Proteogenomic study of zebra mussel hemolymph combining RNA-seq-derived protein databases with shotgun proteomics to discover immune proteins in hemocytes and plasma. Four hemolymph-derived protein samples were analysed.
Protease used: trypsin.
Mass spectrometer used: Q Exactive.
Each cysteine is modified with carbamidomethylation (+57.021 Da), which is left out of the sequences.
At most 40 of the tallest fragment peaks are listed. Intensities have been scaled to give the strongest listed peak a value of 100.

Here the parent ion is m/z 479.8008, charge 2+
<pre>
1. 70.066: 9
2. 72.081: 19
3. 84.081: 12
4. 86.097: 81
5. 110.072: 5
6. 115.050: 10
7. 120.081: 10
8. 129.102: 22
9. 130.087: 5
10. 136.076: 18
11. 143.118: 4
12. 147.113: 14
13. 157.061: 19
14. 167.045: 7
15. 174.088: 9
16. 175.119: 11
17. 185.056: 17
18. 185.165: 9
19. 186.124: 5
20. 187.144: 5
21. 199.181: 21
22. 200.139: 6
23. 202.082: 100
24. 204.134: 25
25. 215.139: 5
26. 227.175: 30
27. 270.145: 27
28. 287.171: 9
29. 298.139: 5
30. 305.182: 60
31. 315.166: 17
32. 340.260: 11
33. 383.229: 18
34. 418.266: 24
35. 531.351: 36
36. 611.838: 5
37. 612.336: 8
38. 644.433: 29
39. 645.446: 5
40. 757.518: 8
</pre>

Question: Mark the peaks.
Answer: 147.11 -> y1, 204.13 -> y2, 305.18 -> y3, 418.27 -> y4, 531.35 -> y5, 644.43 -> y6, 757.52 -> y7, 202.08 -> b2, 315.17 -> b3, 129.10 -> y1-18, 130.09 -> y1-17, 186.12 -> y2-18, 185.06 -> b2-17, 298.14 -> b3-17, 174.09 -> a2, 287.17 -> a3, 187.14 -> int IT-28, 199.18 -> int II-28, 215.14 -> int IT, 227.18 -> int II, 340.26 -> int III, 84.08 -> imm K-17, 86.10 -> imm L/I

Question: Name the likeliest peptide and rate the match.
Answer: SNIIIITGK [99%]

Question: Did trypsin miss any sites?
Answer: Count: 0.

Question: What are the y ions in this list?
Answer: y1, y2, y3, y4, y5, y6 and y7.

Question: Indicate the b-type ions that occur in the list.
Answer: b2 and b3.